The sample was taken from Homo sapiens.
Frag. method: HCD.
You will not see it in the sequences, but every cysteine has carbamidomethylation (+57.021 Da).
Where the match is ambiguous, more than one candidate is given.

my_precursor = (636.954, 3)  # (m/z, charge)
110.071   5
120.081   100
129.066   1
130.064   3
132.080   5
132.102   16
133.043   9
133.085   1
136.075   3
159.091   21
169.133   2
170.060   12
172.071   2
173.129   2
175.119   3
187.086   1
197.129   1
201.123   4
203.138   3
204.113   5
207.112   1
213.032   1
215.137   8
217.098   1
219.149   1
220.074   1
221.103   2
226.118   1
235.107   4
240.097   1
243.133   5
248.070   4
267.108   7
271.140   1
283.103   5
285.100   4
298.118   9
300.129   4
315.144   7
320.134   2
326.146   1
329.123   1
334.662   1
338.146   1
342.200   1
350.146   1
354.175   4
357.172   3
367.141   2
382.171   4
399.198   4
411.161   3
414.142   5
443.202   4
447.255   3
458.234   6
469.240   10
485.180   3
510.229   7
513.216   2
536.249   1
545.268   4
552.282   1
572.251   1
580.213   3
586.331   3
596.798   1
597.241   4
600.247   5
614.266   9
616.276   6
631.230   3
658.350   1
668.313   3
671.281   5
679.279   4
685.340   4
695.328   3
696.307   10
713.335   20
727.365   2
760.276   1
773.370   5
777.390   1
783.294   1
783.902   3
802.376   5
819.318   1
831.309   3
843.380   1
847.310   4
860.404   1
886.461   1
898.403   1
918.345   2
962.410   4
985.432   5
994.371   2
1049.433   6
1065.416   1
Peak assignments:
110.07: imm. H
120.08: imm. F
132.10: y1
133.04: imm. C(cam)
159.09: imm. W
172.07: int GN
203.14: y2
207.11: int FS-CO
217.10: int FS-H2O
220.07: int SC-CO
226.12: y4-H2O(2+)
235.11: int FS
248.07: int SC
267.11: int HE
271.14: int GNV
285.10: int M[Oxidation]H
298.12: b2-NH3
300.13: int QGN
315.14: b2
320.13: int HEA-H2O
338.15: int HEA
399.20: int QGNV
414.14: int M[Oxidation]HE
443.20: b3
469.24: y4
485.18: int M[Oxidation]HEA
597.24: b5-NH3
614.27: b5
616.28: y5
685.34: a6
695.33: b6-H2O
696.31: b6-NH3
713.34: b6
802.38: y7
843.38: b7-NH3
860.40: b7
898.40: y8-CH4SO
962.41: y8
1049.43: y9
Candidates: {"WQQGNVFSCSVM[Oxidation]HEAL": "99%"}
Explained intensity: 63% | Backbone bonds with an ion: 11 of 15 | Observed mass: 1907.840 Da